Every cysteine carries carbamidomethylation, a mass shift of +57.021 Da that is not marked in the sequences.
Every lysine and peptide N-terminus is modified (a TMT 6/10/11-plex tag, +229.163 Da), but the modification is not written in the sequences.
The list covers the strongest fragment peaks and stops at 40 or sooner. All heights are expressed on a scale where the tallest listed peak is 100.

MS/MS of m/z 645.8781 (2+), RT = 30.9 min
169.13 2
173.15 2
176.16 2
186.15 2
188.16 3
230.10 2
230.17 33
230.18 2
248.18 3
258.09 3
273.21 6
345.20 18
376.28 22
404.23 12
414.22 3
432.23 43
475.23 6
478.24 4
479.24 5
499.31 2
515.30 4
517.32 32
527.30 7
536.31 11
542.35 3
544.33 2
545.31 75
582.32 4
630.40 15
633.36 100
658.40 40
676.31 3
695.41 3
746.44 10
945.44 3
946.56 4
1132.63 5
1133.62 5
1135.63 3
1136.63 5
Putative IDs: {"DSLIPCK": "firm, 99%"}
Mods: only the fixed ones
Precursor mass error: -0.2 ppm
Explained intensity: 85%
Backbone bonds with an ion: 6 of 6
Protein: MAGUK p55 subfamily member 2 (Mpp2, D3ZAA9)
Position in protein: 241-247
Taxon: Rattus norvegicus
Neutral mass: 1289.742 Da
Order taken from the database: none
Fragment ions:
* 230.10 = int(PC-CO)
* 230.17 = tag ion
* 258.09 = int(PC)
* 345.20 = b1
* 376.28 = y1
* 404.23 = a2
* 414.22 = b2-H2O
* 432.23 = b2
* 517.32 = a3
* 527.30 = b3-H2O
* 536.31 = y2
* 545.31 = b3
* 630.40 = a4
* 633.36 = y3
* 658.40 = b4
* 746.44 = y4
* 946.56 = y6

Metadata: Source species: Rattus norvegicus. Recorded for this sample: material: whole brain. Digestion: trypsin. Instrument: Orbitrap Fusion, HCD.